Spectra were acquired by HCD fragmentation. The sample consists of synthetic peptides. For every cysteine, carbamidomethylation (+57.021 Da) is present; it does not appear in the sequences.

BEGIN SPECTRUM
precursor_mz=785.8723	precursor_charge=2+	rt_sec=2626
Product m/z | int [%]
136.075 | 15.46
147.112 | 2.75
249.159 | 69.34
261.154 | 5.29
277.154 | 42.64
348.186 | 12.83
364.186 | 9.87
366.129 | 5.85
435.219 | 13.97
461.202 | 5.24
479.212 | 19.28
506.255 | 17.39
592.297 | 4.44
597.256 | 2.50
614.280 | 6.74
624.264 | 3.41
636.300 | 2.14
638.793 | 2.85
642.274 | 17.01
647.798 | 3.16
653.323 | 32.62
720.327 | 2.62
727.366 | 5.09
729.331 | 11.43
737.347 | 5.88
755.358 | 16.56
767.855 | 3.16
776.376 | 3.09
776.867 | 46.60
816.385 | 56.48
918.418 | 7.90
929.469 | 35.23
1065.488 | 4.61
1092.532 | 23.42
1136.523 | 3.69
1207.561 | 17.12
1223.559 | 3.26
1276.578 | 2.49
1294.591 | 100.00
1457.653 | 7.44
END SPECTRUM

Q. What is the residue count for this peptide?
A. It has 13 residues.

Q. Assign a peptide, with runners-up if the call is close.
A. LYSDYLYFASSNK (near certain, 99%)

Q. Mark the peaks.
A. Imm-Y at 136.075 | y1 at 147.112 | a2 at 249.159 | y2 at 261.154 | b2 at 277.154 | y3 at 348.186 | b3 at 364.186 | int YSD at 366.129 | y4 at 435.219 | b4-18 at 461.202 | b4 at 479.212 | y5 at 506.255 | a5 at 614.280 | b5-18 at 624.264 | y6-17 at 636.300 | y11-18^2+ at 638.793 | b5 at 642.274 | y11^2+ at 647.798 | y6 at 653.323 | y12-18^2+ at 720.327 | a6 at 727.366 | y12^2+ at 729.331 | b6-18 at 737.347 | b6 at 755.358 | precursor-18^2+ at 776.867 | y7 at 816.385 | b7 at 918.418 | y8 at 929.469 | b8 at 1065.488 | y9 at 1092.532 | b9 at 1136.523 | y10 at 1207.561 | b10 at 1223.559 | y11-18 at 1276.578 | y11 at 1294.591 | y12 at 1457.653

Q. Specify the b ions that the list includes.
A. b2, b3, b4, b5, b6, b7, b8, b9 and b10.

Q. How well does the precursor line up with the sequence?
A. Expected m/z 785.8748; deviation -3.2 ppm.

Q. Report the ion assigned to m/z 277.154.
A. It is b2 at m/z 277.154: the first 2 residues (LY), charge 1+.